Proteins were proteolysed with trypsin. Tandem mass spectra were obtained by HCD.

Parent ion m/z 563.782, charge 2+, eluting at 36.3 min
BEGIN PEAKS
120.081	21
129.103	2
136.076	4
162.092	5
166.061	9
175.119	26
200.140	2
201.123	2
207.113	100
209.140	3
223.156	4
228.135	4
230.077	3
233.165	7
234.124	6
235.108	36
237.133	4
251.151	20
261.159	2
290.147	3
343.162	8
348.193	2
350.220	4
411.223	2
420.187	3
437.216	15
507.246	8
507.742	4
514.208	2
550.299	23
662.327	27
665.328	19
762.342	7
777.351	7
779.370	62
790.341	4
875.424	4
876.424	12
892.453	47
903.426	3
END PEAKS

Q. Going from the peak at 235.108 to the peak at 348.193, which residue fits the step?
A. The residue mass of leucine or isoleucine (L/I) is 113.084, which matches the gap of 113.085.

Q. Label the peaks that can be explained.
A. 175.119 y1; 290.147 y2; 437.216 y3; 550.299 y4; 665.328 y5; 779.370 y6; 892.453 y7; 235.108 b2; 348.193 b3; 420.187 y3-NH3; 762.342 y6-NH3; 875.424 y7-NH3; 207.113 a2; 200.140 internal IN-CO; 228.135 internal IN; 230.077 internal ND; 233.165 internal FI-CO; 261.159 internal FI; 343.162 internal IND; 120.081 immonium F

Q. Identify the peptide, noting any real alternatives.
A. SFINDIFDR (prob. 99%)

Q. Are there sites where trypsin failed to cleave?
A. Count: 0.

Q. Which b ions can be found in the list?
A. b2 and b3.

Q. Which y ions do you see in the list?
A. y1, y2, y3, y4, y5, y6 and y7.

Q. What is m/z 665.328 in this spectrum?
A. m/z 665.328 is labelled y5, which refers to the last 5 residues (DIFDR), charge 1+.